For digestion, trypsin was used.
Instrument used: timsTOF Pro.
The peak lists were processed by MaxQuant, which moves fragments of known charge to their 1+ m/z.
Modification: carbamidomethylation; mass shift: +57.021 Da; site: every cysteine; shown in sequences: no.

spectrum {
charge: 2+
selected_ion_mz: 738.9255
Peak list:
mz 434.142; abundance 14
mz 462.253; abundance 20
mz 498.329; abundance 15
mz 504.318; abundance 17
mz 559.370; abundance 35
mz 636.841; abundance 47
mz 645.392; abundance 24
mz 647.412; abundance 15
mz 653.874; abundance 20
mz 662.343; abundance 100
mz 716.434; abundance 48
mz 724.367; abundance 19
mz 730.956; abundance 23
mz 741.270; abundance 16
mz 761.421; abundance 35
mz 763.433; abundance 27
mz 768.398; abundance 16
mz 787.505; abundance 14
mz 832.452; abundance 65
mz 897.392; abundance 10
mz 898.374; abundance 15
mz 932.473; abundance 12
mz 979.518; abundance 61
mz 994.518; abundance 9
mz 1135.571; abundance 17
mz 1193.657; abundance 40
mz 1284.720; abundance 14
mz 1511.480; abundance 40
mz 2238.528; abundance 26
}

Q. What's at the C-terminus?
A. The residue is arginine (R).

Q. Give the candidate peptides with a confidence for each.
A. GLLK[hydroxyisobutyryl]FAVSAESLR - strong, 90%

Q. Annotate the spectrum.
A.
498.33  b4
645.39  b5
653.87  y11^2+
662.34  y6
716.43  b6
761.42  y7
832.45  y8
979.52  y9
1193.66  y10
1284.72  b12-H2O

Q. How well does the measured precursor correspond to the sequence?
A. The expected m/z is 738.9247, making the error +1.1 ppm.

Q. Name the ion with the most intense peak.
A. The ion at m/z 662.343 is y6, corresponding to the last 6 residues (SAESLR), charge 1+.

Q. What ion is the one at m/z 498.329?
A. Ion: b4. m/z: 498.329. Corresponds to the first 4 residues (GLLK), charge 1+.

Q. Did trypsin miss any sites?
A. Missed sites: 0.